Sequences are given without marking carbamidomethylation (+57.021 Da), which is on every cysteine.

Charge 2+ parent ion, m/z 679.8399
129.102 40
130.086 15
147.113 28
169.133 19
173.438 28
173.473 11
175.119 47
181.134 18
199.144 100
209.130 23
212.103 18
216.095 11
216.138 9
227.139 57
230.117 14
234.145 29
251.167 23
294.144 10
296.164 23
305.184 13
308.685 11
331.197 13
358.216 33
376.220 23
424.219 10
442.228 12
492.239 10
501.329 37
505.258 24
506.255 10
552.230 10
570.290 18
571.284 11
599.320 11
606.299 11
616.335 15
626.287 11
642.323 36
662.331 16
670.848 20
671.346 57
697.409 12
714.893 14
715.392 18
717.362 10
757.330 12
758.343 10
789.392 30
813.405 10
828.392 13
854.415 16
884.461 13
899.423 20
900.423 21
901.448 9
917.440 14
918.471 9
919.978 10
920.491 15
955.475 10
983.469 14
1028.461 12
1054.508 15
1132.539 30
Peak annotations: 199.144 is a2, 227.139 is b2, 129.102 is y1-H2O, 642.323 is y6, 1132.539 is y10, 789.392 is y7, 234.145 is y2, 147.113 is y1, 505.258 is y5, 296.164 is b3-H2O, 376.220 is y4, 209.130 is b2-H2O, 900.423 is y8-NH3, 899.423 is y8-H2O, 570.290 is b5, 212.103 is int AAS-H2O, 854.415 is b7, 1054.508 is b9, 130.086 is y1-NH3, 230.117 is int AAS, 917.440 is y8, 983.469 is b8, 305.184 is y3, 442.228 is b4, 1028.461 is y9-NH3, 717.362 is b6, 492.239 is b8++, 424.219 is b4-H2O, 216.138 is y2-H2O
Top hit: [Delta:H(2)C(2)]-LSSQQFHEAASK (prob. 90%)
Modifications: an acetaldehyde adduct on the N-terminus; Precursor error: +1.9 ppm; Bonds covered: 9 of 11; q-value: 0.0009; Protein match: MICOS complex subunit Mic25 (Chchd6, Q91VN4); Position in protein: 210-221; Neutral mass: 1357.665 Da

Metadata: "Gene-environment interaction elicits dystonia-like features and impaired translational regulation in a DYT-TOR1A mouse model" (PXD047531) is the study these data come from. Taxon: Mus musculus. The sample: material: cerebral cortex; treatment: naive (no nerve injury); fraction: 5. The proteins were cleaved with trypsin. Instrument used: Orbitrap Fusion. Fragmentation used: HCD.